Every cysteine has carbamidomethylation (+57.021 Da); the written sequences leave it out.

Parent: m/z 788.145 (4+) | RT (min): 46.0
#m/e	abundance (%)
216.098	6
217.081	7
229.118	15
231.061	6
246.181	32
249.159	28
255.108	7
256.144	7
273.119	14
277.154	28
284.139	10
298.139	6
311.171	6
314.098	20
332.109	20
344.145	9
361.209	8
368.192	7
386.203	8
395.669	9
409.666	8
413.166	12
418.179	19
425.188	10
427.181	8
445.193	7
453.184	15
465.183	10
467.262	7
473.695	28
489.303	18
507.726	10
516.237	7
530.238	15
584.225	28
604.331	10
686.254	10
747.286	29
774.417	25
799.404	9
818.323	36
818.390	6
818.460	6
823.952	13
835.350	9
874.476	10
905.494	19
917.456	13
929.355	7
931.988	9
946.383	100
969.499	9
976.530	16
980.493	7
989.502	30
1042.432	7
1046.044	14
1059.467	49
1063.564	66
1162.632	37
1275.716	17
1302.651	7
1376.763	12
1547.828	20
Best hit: SNNHMYAQIIDDTVGNTLVSASTLDKDVK
Certainty: 99%
Modifications: none
Molecular formula: C133H217N37O49S
Calculated monoisotopic mass: 3148.5347 Da
Share of listed intensity explained: 78%
Source protein: Large ribosomal subunit protein uL18 (rplR, C7GCY8)
Position in protein: 36-64
Organism: Roseburia intestinalis
Neutral mass: 3148.551 Da
What each peak is: 216.098 internal NT, 217.081 internal DT, 229.118 internal ID, 231.061 internal DD, 246.181 y2, 255.108 internal GNT-H2O, 273.119 internal GNT, 314.098 internal DDT-H2O, 332.109 internal DDT, 344.145 internal IDD, 361.209 y3, 386.203 internal GNTL, 409.666 b7(2+), 425.188 a4, 445.193 internal IDDT, 453.184 b4, 465.183 b8-NH3(2+), 473.695 b8(2+), 489.303 y4, 530.238 b9(2+), 584.225 b5, 604.331 y5, 747.286 b6, 774.417 y15(2+), 818.323 b7, 818.460 y7, 823.952 y16(2+), 874.476 y17(2+), 905.494 y8, 929.355 b8-NH3, 931.988 y18(2+), 946.383 b8, 976.530 y9, 980.493 y19-H2O(2+), 989.502 y19(2+), 1042.432 b9-NH3, 1046.044 y20(2+), 1059.467 b9, 1063.564 y10, 1162.632 y11, 1275.716 y12, 1376.763 y13, 1547.828 y15

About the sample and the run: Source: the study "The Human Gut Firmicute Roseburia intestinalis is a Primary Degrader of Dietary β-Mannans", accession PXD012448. Taxonomy: Roseburia intestinalis L1-82. Protease for the digest: trypsin. Peptides were fragmented with HCD and the spectra were recorded on Q Exactive.